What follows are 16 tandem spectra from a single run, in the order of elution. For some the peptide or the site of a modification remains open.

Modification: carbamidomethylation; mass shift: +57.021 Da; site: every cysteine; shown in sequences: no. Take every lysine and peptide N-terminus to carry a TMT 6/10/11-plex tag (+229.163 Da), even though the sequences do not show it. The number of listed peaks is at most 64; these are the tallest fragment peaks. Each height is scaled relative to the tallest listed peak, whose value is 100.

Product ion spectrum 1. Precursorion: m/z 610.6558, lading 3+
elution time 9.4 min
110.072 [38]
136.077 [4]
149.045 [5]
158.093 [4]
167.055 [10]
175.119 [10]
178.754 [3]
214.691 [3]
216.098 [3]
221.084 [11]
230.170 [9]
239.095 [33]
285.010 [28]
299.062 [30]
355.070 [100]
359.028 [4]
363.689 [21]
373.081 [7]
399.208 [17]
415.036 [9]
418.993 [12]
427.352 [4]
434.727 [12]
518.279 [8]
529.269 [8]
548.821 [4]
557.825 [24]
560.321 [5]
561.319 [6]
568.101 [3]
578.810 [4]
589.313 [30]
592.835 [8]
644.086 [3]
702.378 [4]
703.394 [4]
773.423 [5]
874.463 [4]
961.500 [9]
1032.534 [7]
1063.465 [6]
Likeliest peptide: GGSSAHAASTAAAATAAAR via the M+1 peak
Assignment confidence: 0.99
Molecular formula: C71[13C]4H126N25[15N]O27
Intensity explained: 37%
Protein match: ATP-dependent RNA helicase DHX29 (DHX29, A0A8V0YU49)
Assignments: y1 (175.119) | y6 (560.321) | y8 (702.378) | y9 (773.423) | y10 (874.463) | y11 (961.500) | y12 (1032.534) | b4 (518.279) | b5 (589.313) | b6++ (363.689) | b7++ (399.208) | b8++ (434.727) | y1-NH3 (158.093) | a5 (561.319) | imm. H (110.072) | intact tag (230.170)

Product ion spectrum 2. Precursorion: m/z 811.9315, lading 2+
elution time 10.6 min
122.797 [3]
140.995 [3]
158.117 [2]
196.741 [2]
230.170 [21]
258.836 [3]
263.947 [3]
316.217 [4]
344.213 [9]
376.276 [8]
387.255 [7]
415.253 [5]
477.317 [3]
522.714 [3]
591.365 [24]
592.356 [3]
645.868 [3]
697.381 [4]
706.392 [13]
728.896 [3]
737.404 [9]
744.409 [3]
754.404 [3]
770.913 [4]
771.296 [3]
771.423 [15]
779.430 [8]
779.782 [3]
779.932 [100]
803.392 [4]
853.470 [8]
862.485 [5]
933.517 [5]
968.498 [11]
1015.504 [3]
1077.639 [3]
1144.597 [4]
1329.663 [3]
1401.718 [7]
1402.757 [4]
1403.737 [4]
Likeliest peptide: NAM(ox)QAGVN(deam)NTK
Assignment confidence: 0.95
Molecular formula: C61[13C]8H117N17[15N]2O23S
Intensity explained: 69%
Assignments: y1 (376.276) | y2 (477.317) | y3 (591.365) | y4 (706.392) | y6 (862.485) | y7 (933.517) | b1 (344.213) | b2 (415.253) | b5-CH4SO (697.381) | b6-CH4SO (754.404) | b7-CH4SO (853.470) | b8-CH4SO (968.498) | a1 (316.217) | a2 (387.255) | prec-CH4SO++ (779.932) | intact tag (230.170)

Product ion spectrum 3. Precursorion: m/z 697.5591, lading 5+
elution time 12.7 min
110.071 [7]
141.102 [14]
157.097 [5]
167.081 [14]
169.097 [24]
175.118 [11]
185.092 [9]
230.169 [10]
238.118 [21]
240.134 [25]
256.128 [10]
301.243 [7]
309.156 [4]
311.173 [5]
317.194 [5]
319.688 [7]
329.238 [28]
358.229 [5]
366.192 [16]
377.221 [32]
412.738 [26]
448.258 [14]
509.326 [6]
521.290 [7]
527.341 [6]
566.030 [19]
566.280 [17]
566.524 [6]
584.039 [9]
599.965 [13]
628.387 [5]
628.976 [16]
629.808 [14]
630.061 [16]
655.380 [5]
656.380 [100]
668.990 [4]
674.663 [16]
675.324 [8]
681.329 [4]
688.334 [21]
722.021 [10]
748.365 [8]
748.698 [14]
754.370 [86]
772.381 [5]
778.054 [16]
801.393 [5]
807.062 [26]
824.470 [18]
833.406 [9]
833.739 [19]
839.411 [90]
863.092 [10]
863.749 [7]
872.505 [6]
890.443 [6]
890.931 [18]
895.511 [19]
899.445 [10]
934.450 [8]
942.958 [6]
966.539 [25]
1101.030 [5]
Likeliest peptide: VPTEPAAAPSAPAAHSPPSRPSAGTTDREEAAR via the M+2 peak
Assignment confidence: 0.99
Molecular formula: C144[13C]4H238N45[15N]O51
Intensity explained: 71%
Protein match: MAP7 domain containing 1 (MAP7D1, A0A8V0YPU7)
Assignments: y1 (175.118) | y3 (317.194) | y6++ (366.192) | y17++ (899.445) | y17+++ (599.965) | y18++ (942.958) | y18+++ (628.976) | y19+++ (674.663) | y21+++ (722.021) | y22+++ (754.370) | y23+++ (778.054) | y24+++ (807.062) | y25+++ (839.411) | y26+++ (863.092) | b1 (329.238) | b3 (527.341) | b4 (656.380) | b6 (824.470) | b7 (895.511) | b8 (966.539) | y17-H2O++ (890.443) | y17-NH3++ (890.931) | y18-NH3++ (934.450) | b3-H2O (509.326) | a1 (301.243) | a4 (628.387) | int. PA-CO (141.102) | int. PS-CO (157.097) | int. PS-H2O (167.081) | int. PA (169.097) | int. PS (185.092) | int. APS-H2O (238.118) | int. PAA (240.134) | int. APS (256.128) | int. PAAA (311.173) | imm. H (110.071) | intact tag (230.169)

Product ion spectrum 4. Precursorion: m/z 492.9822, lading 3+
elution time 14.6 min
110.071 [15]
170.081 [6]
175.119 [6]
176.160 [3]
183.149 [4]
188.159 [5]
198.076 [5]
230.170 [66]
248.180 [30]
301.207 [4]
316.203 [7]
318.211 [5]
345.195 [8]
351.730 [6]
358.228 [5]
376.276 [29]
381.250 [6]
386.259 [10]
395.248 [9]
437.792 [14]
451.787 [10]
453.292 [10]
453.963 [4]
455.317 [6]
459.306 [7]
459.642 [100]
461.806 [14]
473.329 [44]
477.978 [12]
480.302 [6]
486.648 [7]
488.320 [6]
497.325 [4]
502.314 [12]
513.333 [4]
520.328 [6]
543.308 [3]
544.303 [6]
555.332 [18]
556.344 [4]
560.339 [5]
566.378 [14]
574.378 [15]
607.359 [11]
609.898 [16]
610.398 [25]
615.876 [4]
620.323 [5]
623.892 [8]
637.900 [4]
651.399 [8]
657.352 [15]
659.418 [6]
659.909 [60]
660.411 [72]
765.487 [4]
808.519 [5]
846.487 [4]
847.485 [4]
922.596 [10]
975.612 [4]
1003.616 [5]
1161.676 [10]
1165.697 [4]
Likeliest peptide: DKSLTPK via the M+1 peak
Assignment confidence: 0.90
Molecular formula: C58[13C]12H121N12[15N]3O18
Intensity explained: 27%
Protein match: Nucleophosmin (NPM1, P16039)
Assignments: y1 (376.276) | y2 (473.329) | y3 (574.378) | y6++ (566.378) | b1 (345.195) | b2++ (351.730) | b3++ (395.248) | b4++ (451.787) | b5 (1003.616) | b5++ (502.314) | y2-H2O (455.317) | prec-H2O+++ (486.648) | intact tag (230.170)

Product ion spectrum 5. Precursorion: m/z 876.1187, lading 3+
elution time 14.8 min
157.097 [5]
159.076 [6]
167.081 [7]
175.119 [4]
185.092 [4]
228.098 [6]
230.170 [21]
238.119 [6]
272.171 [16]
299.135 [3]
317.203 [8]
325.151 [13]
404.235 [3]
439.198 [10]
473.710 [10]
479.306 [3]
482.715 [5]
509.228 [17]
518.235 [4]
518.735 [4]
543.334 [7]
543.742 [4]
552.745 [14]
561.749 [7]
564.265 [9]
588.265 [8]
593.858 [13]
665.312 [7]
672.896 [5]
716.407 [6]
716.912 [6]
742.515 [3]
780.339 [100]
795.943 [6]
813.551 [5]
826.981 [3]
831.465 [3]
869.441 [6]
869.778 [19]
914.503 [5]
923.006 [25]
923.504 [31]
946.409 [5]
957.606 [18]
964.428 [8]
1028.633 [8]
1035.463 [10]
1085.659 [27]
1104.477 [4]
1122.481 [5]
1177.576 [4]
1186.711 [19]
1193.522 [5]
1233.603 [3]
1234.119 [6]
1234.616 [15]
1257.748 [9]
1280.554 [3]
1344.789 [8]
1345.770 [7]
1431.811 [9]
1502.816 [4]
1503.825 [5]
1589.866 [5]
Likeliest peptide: SSCTDPSASASSATGAGSALKPR via the M+2 peak
Assignment confidence: 0.99
Molecular formula: C101[13C]8H184N30[15N]2O40S
Intensity explained: 74%
Assignments: y1 (175.119) | y2 (272.171) | y4 (742.515) | y5 (813.551) | y7 (957.606) | y7++ (479.306) | y8 (1028.633) | y9 (1085.659) | y9++ (543.334) | y10 (1186.711) | y10++ (593.858) | y11 (1257.748) | y12 (1344.789) | y12++ (672.896) | y13 (1431.811) | y13++ (716.407) | y15 (1589.866) | y18++ (923.006) | b1 (317.203) | b2 (404.235) | b3 (564.265) | b4 (665.312) | b5 (780.339) | b7 (964.428) | b8 (1035.463) | b9 (1122.481) | b10 (1193.522) | b11 (1280.554) | y18-NH3++ (914.503) | b7-H2O (946.409) | b9-H2O (1104.477) | prec-H2O+++ (869.441) | prec-NH3+++ (869.778) | int. PS-CO (157.097) | int. SA (159.076) | int. PS-H2O (167.081) | int. PS (185.092) | intact tag (230.170) | y13++ iso1 (716.912) | y18++ iso1 (923.504)

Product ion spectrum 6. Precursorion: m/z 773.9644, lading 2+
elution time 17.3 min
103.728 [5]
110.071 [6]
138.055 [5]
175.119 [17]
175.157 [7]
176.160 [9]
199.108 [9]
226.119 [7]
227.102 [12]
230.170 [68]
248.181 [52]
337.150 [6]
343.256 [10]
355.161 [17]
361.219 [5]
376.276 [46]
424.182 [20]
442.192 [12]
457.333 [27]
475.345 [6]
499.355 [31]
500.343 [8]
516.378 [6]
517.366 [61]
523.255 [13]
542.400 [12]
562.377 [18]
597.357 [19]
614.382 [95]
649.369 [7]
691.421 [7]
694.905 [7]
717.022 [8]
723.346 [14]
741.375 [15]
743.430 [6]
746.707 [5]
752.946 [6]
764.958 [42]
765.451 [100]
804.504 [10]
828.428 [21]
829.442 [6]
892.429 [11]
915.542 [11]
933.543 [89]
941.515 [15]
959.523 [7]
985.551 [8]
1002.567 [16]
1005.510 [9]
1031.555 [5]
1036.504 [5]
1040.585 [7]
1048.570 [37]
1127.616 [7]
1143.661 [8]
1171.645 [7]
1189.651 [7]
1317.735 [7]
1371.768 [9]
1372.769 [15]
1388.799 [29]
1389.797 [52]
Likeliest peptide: LRN(deam)EIESVK
Assignment confidence: 0.99
Molecular formula: C62[13C]8H121N15[15N]2O21
Intensity explained: 53%
Protein match: Type II alpha-keratin IIA (KRT5, Q6PVZ5)
Assignments: y1 (376.276) | y2 (475.345) | y3 (562.377) | y4 (691.421) | y5 (804.504) | y6 (933.543) | y7 (1048.570) | b1 (343.256) | b2 (499.355) | b3 (614.382) | b4 (743.430) | b6 (985.551) | b8 (1171.645) | y2-H2O (457.333) | y6-H2O (915.542) | y7-NH3 (1031.555) | b3-NH3 (597.357) | a8 (1143.661) | prec-H2O++ (764.958) | prec-NH3++ (765.451) | intact tag (230.170)

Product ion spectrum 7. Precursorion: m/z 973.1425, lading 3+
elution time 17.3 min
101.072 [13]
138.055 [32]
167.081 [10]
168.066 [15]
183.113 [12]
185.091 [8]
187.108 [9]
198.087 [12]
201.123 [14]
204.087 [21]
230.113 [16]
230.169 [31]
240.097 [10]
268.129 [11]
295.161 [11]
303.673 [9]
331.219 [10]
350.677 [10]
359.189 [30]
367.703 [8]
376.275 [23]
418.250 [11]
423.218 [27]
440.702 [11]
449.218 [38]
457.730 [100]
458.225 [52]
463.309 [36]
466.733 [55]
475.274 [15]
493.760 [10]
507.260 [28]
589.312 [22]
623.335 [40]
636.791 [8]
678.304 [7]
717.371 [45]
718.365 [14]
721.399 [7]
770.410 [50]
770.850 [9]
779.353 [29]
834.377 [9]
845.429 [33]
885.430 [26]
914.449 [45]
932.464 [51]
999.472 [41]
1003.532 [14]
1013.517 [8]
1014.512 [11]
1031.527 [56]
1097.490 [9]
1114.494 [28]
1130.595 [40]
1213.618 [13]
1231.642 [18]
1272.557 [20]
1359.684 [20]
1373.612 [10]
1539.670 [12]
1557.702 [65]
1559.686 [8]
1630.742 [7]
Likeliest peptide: TSGNQQSVVTQPSTGTN(deam)NDFCSK via the M+1 peak
Assignment confidence: 0.85
Molecular formula: C114[13C]8H196N32[15N]2O46S
Intensity explained: 62%
Protein match: Amyloid beta A4 precursor protein-binding family B member 1-interacting protein (APBB1IP, Q5ZL23)
Assignments: y1 (376.275) | y2 (463.309) | y3 (623.335) | y4 (770.410) | y5 (885.430) | y6 (999.472) | y7 (1114.494) | y9 (1272.557) | y9++ (636.791) | y10 (1373.612) | y12 (1557.702) | y12++ (779.353) | b1 (331.219) | b2 (418.250) | b3 (475.274) | b4 (589.312) | b5 (717.371) | b6 (845.429) | b7 (932.464) | b8 (1031.527) | b9 (1130.595) | b10 (1231.642) | y10-H2O++ (678.304) | y12-H2O (1539.670) | y12-NH3++ (770.850) | y13-H2O++ (834.377) | b7-H2O (914.449) | b8-H2O (1013.517) | b8-NH3 (1014.512) | b10-H2O (1213.618) | a8 (1003.532) | int. PS-H2O (167.081) | int. VT-H2O (183.113) | int. PS (185.091) | int. SV (187.108) | int. VT (201.123) | int. TQ (230.113) | imm. Q (101.072) | intact tag (230.169)

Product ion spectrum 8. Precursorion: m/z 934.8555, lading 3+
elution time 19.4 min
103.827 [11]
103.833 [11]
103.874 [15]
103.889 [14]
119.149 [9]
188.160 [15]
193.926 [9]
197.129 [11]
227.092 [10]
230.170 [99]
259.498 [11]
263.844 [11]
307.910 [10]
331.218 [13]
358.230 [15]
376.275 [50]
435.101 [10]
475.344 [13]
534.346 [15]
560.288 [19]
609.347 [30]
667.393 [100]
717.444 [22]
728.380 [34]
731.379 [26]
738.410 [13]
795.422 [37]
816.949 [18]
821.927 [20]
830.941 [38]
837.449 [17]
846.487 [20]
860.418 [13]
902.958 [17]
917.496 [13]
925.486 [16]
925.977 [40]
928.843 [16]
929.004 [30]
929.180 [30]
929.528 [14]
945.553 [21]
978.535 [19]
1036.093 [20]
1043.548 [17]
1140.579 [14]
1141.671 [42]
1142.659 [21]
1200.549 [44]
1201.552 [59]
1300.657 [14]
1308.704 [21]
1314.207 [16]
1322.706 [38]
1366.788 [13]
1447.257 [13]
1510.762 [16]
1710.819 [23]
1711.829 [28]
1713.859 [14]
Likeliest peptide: SLEGDEKPSTSAPVVENQVK via the M+1 peak
Assignment confidence: 0.99
Molecular formula: C113[13C]12H208N27[15N]3O41
Intensity explained: 38%
Protein match: S1 RNA-binding domain-containing protein 1 (SRBD1, A0A8V0YZG8)
Assignments: y1 (376.275) | y2 (475.344) | y4 (717.444) | y5 (846.487) | y6 (945.553) | y8 (1141.671) | y15++ (1036.093) | b5 (731.379) | b6 (860.418) | b7++ (609.347) | b11++ (795.422) | b12++ (830.941) | b14++ (929.004) | b15++ (978.535) | prec-NH3+++ (928.843) | intact tag (230.170) | prec-NH3+++ iso1 (929.180)

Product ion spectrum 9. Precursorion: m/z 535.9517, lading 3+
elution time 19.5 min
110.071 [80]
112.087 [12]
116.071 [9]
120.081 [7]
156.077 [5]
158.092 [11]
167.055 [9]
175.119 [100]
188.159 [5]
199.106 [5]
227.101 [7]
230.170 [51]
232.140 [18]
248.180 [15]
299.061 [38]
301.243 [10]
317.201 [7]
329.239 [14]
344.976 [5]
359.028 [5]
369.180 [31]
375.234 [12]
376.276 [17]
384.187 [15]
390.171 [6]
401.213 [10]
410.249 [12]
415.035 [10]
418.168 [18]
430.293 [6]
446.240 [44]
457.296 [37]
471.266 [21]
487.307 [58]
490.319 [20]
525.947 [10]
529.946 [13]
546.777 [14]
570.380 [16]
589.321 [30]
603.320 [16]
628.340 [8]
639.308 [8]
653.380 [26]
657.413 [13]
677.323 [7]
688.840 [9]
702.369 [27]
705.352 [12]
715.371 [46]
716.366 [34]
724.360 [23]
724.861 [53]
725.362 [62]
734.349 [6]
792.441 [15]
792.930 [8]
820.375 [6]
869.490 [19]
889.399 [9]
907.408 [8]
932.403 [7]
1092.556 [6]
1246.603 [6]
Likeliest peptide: VQISPDSGGLPER with a sodium ion in place of a proton (+21.982 Da) (unlocalised)
Assignment confidence: 0.90
Protein match: Far upstream element-binding protein 2 (KHSRP, Q8UVD9)
Assignments: y1 (175.119) | y3 (401.213) | y6 (628.340) | y7 (715.371) | y12++ (639.308) | b1 (329.239) | b2 (457.296) | b3 (570.380) | b4 (657.413) | b9 (1092.556) | y1-NH3 (158.092) | y3-NH3 (384.187) | y9-NH3 (932.403) | a1 (301.243) | prec-H2O+++ (529.946) | imm. R-NH3 (112.087) | intact tag (230.170)

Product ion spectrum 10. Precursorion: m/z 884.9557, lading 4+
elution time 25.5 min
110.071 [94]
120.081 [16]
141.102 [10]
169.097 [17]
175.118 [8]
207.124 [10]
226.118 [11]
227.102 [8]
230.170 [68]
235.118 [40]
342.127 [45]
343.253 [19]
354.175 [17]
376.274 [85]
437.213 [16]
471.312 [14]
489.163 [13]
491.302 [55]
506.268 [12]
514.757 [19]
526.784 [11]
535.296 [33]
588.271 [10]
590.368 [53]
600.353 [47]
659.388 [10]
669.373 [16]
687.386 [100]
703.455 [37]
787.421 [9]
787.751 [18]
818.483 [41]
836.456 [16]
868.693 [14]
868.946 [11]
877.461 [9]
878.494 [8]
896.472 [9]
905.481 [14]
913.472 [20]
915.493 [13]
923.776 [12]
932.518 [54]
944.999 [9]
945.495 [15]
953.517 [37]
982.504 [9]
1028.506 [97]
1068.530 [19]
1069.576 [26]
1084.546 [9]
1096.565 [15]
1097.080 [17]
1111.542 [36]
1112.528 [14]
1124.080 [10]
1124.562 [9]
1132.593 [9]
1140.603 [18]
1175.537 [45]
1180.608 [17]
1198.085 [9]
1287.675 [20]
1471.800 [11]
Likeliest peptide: LQESPEDM(ox)PAGQTPHTVALFAHNDLVDK via the M+2 peak
Assignment confidence: 0.99
Molecular formula: C149[13C]8H246N38[15N]2O50S
Intensity explained: 86%
Protein match: DNA replication licensing factor MCM4 (MCM4, E1C2U4)
Assignments: y1 (376.274) | y2 (491.302) | y3 (590.368) | y4 (703.455) | y5 (818.483) | y6 (932.518) | y7 (1069.576) | y7++ (535.296) | y8 (1140.603) | y9 (1287.675) | y11 (1471.800) | y13++ (836.456) | y15++ (953.517) | y18++ (1096.565) | y20+++ (787.421) | b1 (343.253) | b2 (471.312) | b3 (600.353) | b4 (687.386) | b6 (913.472) | b7 (1028.506) | b8 (1175.537) | b19++ (1124.562) | b20++ (1198.085) | y6-NH3 (915.493) | y7-NH3++ (526.784) | y15-NH3++ (944.999) | b4-H2O (669.373) | b8-CH4SO (1111.542) | a4 (659.388) | int. PA-CO (141.102) | int. PA (169.097) | int. PH-CO (207.124) | int. PAG (226.118) | int. PE (227.102) | int. PH (235.118) | int. PED (342.127) | int. PAGQ (354.175) | int. TPHT (437.213) | int. PEDM(ox) (489.163) | int. PHTVA (506.268) | imm. H (110.071) | imm. F (120.081) | intact tag (230.170) | y20+++ iso1 (787.751) | y15-NH3++ iso1 (945.495)

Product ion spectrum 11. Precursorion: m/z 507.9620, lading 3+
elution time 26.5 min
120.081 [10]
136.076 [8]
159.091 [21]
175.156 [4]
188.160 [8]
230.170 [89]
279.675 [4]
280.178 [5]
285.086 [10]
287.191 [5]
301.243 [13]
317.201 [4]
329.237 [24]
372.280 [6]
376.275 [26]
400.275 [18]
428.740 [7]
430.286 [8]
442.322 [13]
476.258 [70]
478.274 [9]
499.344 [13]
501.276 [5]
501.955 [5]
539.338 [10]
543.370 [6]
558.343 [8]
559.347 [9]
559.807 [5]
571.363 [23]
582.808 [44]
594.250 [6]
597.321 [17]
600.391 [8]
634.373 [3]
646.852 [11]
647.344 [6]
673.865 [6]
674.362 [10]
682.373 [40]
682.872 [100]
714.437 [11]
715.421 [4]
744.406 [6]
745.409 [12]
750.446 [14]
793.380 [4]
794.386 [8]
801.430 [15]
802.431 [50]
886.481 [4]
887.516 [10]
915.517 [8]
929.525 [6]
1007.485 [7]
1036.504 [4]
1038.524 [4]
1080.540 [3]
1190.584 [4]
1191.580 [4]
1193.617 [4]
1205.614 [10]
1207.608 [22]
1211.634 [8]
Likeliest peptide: none found

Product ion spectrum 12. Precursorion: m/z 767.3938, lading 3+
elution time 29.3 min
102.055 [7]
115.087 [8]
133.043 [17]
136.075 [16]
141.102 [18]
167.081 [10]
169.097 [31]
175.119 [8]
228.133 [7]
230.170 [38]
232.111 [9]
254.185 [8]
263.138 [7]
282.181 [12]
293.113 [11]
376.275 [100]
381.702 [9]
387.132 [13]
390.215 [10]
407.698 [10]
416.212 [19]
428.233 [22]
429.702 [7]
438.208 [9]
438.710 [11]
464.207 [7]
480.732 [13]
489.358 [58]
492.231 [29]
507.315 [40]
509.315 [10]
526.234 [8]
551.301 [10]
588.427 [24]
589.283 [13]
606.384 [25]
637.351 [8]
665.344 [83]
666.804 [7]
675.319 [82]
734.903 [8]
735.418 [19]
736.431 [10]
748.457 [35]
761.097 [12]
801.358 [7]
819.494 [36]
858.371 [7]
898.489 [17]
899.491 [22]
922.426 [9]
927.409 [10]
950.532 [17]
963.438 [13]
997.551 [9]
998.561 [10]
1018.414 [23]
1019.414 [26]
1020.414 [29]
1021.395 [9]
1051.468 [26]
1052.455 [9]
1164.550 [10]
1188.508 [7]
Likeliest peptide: TYGNPCELNAMACVLK via the M+1 peak
Assignment confidence: 0.99
Molecular formula: C93[13C]8H165N23[15N]2O29S3
Intensity explained: 42%
Protein match: Agrin (AGRN, P31696)
Assignments: y1 (376.275) | y2 (489.358) | y3 (588.427) | y4 (748.457) | y5 (819.494) | y6 (950.532) | b3 (551.301) | b4 (665.344) | b6 (922.426) | b7 (1051.468) | b8 (1164.550) | a4 (637.351) | int. PCE (387.132) | imm. E (102.055) | imm. C(cam) (133.043) | imm. Y (136.075) | intact tag (230.170)

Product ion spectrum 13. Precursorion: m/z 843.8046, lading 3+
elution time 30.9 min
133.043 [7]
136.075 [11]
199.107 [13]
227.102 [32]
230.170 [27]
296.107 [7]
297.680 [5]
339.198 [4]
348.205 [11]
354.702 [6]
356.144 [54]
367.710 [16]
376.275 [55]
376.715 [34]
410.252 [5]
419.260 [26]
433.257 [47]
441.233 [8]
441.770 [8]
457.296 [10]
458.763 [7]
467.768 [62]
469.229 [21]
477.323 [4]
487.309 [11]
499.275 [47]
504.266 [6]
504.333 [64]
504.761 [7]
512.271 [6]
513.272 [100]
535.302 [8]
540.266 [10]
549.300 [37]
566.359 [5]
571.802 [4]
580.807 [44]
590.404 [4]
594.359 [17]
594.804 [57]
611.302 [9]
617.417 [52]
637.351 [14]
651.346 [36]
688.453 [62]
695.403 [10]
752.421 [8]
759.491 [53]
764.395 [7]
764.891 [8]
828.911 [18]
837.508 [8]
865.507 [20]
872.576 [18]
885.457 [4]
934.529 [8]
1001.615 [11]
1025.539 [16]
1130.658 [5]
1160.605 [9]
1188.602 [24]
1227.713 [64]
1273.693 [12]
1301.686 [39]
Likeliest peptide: LNHTGLCYLPEELAALQK via the M+1 peak
Assignment confidence: 0.99
Molecular formula: C108[13C]8H188N26[15N]2O32S
Intensity explained: 79%
Assignments: y1 (376.275) | y2 (504.333) | y3 (617.417) | y4 (688.453) | y5 (759.491) | y6 (872.576) | y7 (1001.615) | y8 (1130.658) | y9 (1227.713) | b2 (457.296) | b3 (594.359) | b3++ (297.680) | b4 (695.403) | b4++ (348.205) | b5 (752.421) | b5++ (376.715) | b6 (865.507) | b6++ (433.257) | b7 (1025.539) | b7++ (513.272) | b8 (1188.602) | b8++ (594.804) | b9 (1301.686) | b9++ (651.346) | b11++ (764.395) | b12++ (828.911) | b13++ (885.457) | y2-NH3 (487.309) | b4-H2O++ (339.198) | b5-H2O++ (367.710) | b7-H2O++ (504.266) | b7-NH3++ (504.761) | a3 (566.359) | a6 (837.508) | a8 (1160.605) | a9 (1273.693) | int. PE-CO (199.107) | int. PE (227.102) | int. PEE (356.144) | int. LPEE (469.229) | int. PEELA (540.266) | int. PEELAA (611.302) | imm. C(cam) (133.043) | imm. Y (136.075) | intact tag (230.170) | b11++ iso1 (764.891)

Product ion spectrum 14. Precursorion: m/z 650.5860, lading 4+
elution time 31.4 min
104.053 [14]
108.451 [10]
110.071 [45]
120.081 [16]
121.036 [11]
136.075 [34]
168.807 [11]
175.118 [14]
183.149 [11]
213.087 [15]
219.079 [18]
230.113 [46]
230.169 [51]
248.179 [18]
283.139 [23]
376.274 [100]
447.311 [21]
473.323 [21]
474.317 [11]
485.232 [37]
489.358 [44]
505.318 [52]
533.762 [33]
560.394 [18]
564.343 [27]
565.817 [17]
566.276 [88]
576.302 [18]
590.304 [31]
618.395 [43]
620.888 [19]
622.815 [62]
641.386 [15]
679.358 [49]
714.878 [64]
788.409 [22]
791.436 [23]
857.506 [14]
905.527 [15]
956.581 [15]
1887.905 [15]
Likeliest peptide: GRVEDTEDLIAM(ox)ASDMLEK via the M+2 peak
Assignment confidence: 0.70
Lower-ranked matches: GRVEDTEDLIAMASDM(ox)LEK via the M+2 peak - 0.20
Assignments under the best match: y1 (376.274) | y2 (505.318) | y3 (618.395) | b8++ (566.276) | b9++ (622.815) | b10++ (679.358) | b11++ (714.878) | int. AM(ox) (219.079) | imm. M (104.053) | intact tag (230.169)

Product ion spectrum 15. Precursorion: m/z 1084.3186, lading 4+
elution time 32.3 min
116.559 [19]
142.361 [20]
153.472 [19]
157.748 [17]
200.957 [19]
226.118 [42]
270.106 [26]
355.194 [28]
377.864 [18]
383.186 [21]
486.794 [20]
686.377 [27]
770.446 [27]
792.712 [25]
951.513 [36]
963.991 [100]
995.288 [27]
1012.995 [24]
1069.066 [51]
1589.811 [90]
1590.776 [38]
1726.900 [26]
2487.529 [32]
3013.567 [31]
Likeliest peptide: ENKPVGQCPVCQAPIPQPDGIPNVDNVLFSSLQTR via the M+1 peak
Assignment confidence: 0.60
Assignments: y8 (951.513) | y14 (1589.811) | b8++ (686.377) | b13++ (963.991) | b15++ (1069.066) | int. PDG (270.106) | int. PDGI (383.186)

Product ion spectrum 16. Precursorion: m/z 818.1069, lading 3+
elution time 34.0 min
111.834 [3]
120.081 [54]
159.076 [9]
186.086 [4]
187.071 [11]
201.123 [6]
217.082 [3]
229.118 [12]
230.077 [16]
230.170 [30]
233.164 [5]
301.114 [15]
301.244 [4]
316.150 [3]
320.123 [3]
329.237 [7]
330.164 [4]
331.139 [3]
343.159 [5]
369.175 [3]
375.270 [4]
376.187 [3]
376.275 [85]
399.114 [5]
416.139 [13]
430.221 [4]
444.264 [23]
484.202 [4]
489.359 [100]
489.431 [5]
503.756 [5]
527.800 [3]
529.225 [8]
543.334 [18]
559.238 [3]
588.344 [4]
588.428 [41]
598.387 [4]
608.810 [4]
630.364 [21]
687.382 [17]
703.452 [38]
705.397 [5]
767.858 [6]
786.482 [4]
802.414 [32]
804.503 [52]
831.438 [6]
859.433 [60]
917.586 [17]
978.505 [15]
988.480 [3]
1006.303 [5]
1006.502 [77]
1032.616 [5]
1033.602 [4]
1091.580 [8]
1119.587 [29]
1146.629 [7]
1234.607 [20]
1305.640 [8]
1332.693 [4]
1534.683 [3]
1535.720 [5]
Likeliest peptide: VDVSGN(deam)GFIDANDLTDVLK via the M+1 peak
Assignment confidence: 0.90
Molecular formula: C102[13C]8H177N23[15N]2O37
Intensity explained: 88%
Protein match: Lymphocyte cytosolic protein 1 (LCP1, A0A8V0XLM7)
Assignments: y1 (376.275) | y2 (489.359) | y3 (588.428) | y4 (703.452) | y5 (804.503) | y6 (917.586) | y7 (1032.616) | b1 (329.237) | b2 (444.264) | b3 (543.334) | b4 (630.364) | b5 (687.382) | b6 (802.414) | b7 (859.433) | b8 (1006.502) | b9 (1119.587) | b10 (1234.607) | b11 (1305.640) | a1 (301.244) | a7 (831.438) | a8 (978.505) | int. DA-CO (159.076) | int. AN (186.086) | int. DA (187.071) | int. ID-CO (201.123) | int. TD (217.082) | int. ID (229.118) | int. ND (230.077) | int. DAN (301.114) | int. TDV (316.150) | int. N(deam)GF (320.123) | int. DLT (330.164) | int. NDL (343.159) | int. FID (376.187) | int. DAND (416.139) | imm. F (120.081) | intact tag (230.170)

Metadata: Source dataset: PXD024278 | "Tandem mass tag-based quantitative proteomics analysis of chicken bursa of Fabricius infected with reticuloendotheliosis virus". Taxonomy: Gallus gallus. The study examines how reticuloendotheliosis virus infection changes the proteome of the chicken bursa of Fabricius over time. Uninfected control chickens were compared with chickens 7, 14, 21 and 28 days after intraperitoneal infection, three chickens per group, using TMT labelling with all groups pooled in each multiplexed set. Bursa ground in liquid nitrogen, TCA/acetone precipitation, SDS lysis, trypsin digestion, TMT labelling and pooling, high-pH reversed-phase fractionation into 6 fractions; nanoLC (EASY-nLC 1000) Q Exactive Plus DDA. Conditions of this sample: strain: specific-pathogen-free chicken; material: bursa of Fabricius; fraction: 8. The digestion used trypsin. The spectra come from Q Exactive Plus, and fragmentation was by HCD.